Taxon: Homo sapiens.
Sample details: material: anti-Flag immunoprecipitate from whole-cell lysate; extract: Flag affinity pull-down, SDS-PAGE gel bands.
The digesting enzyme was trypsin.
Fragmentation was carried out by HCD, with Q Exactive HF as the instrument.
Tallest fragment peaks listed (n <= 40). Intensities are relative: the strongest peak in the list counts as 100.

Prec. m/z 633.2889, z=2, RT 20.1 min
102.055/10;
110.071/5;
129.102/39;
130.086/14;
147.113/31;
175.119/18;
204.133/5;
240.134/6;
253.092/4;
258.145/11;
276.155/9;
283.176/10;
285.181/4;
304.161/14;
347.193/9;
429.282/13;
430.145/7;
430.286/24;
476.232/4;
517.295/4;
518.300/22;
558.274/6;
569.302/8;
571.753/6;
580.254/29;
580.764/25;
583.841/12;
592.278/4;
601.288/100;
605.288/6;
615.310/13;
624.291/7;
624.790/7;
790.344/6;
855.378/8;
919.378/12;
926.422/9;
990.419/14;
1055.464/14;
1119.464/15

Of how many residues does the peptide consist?
Peptide length = 10 residues.

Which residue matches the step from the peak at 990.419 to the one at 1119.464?
Gap: 129.045 | Match: glutamate (E) | Residue mass: 129.043

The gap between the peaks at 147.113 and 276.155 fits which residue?
Gap 129.042: glutamate (E), residue mass 129.043.

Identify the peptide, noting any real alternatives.
1. VREM[Oxidation]EEEAEK (prob. 0.99)

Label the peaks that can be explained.
147.113: y1
276.155: y2
347.193: y3
476.232: y4
790.344: b6
919.378: b7
990.419: b8
1119.464: b9
129.102: y1-H2O
130.086: y1-NH3
258.145: y2-H2O
855.378: b7-CH4SO
926.422: b8-CH4SO
1055.464: b9-CH4SO
601.288: precursor-CH4SO(2+)
102.055: imm E